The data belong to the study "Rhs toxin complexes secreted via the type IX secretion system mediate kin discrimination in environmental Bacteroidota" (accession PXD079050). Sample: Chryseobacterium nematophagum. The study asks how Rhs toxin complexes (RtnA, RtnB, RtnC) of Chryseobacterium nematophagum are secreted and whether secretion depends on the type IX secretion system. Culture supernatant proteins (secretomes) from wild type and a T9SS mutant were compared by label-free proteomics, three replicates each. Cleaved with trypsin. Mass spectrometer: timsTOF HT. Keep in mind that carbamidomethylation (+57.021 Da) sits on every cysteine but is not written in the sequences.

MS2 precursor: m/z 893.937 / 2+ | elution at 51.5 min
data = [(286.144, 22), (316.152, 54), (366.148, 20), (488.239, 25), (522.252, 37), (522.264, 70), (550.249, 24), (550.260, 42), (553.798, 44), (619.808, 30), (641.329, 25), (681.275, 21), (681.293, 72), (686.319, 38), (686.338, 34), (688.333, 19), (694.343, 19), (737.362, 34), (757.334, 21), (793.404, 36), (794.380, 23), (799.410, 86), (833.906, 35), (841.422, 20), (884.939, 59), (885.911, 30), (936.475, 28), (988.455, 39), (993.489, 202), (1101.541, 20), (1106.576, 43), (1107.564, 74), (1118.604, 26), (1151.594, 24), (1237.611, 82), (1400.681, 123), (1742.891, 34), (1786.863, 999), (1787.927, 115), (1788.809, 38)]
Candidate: SDIAYMLGHLYYANR
P(correct): 0.99
Modified residues: none | Intensity explained: 71% | Cleavages seen: 8 of 14 | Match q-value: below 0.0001 | Taxon: Chryseobacterium nematophagum | Measured neutral mass: 1785.859 Da | Residues whose order the peaks leave open: S1-I3, Y11-R15
Explained peaks:
686.319,y5
799.410,y6
936.475,y7
993.489,y8
1106.576,y9
553.798,y9++
1237.611,y10
1400.681,y11
316.152,b3
550.249,b5
681.293,b6
794.380,b7
988.455,b9
1101.541,b10
841.422,y14-H2O++
884.939,precursor-H2O++
1786.863,precursor
366.148,int. AYM